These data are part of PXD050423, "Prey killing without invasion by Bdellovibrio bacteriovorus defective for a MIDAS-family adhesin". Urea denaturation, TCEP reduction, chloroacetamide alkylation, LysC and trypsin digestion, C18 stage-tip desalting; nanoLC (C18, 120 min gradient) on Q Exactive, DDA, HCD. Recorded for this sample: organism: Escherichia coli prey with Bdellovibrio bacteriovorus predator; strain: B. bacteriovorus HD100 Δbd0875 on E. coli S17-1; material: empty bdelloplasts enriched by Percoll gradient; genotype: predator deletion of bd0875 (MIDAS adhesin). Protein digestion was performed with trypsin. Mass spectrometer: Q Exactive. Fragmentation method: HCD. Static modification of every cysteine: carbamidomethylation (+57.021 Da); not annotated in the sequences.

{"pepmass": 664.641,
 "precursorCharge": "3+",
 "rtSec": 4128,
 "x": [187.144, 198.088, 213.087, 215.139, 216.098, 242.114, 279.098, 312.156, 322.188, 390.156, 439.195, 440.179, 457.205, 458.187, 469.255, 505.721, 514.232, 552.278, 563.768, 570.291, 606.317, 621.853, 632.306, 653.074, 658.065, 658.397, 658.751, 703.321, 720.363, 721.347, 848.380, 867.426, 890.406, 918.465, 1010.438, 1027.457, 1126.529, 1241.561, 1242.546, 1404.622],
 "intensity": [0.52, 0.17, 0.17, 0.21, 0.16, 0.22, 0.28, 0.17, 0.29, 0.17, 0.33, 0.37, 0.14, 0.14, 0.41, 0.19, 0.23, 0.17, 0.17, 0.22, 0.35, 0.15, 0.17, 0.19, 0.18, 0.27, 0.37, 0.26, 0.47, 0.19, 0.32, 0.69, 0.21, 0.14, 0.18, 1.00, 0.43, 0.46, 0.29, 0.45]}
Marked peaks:
1027.457 → y7+
867.426 → y6+
187.144 → int. TI-CO
720.363 → y5+
1241.561 → y9+
1404.622 → y10+
1126.529 → y8+
469.255 → y3+
606.317 → y4+
848.380 → b8-H2O+
322.188 → y2+
279.098 → int. YD
514.232 → y7++
570.291 → b6-H2O+
215.139 → int. TI
505.721 → y7-NH3++
1010.438 → y7-NH3+
563.768 → y8++
198.088 → b2-H2O+
216.098 → b2+
458.187 → b5-NH3+
457.205 → b5-H2O+
Best candidate: QSSATIYDVCFNHFFR, probability 0.99
Modified residues: only the fixed ones
Calculated monoisotopic mass: 1990.8996 Da
Matched intensity: 65%
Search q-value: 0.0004
Precursor neutral mass: 1990.901 Da
Specificity: one end was not made by the enzyme
Order not fixed by the main ion series: Q1-S2, S3-I6, F15-R16